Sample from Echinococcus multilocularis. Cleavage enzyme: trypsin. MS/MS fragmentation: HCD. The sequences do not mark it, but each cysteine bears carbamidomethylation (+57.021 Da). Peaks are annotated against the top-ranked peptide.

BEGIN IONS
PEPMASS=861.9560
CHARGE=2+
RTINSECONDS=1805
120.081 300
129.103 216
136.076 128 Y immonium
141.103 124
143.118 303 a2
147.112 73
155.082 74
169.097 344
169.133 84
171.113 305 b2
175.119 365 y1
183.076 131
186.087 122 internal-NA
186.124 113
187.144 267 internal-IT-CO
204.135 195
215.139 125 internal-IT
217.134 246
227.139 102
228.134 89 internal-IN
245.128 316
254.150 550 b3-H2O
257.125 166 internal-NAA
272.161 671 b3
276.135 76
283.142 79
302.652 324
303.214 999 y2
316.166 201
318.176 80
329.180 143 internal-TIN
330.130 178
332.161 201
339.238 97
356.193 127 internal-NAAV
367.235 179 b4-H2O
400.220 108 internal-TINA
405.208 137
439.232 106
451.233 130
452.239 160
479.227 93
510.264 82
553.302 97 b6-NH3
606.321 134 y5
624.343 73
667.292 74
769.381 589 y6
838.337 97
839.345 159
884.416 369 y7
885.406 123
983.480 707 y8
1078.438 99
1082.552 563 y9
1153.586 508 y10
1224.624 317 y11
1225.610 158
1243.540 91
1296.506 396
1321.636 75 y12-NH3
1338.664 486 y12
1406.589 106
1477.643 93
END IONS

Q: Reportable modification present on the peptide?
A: No, nothing to report.

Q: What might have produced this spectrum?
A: GITINAAVVDYSTDKR
Posterior probability: 0.99

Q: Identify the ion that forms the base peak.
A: The peak at m/z 303.214 belongs to y2, i.e. the last 2 residues (KR), charge 1+.

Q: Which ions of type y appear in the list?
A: y1, y2, y5, y6, y7, y8, y9, y10, y11 and y12.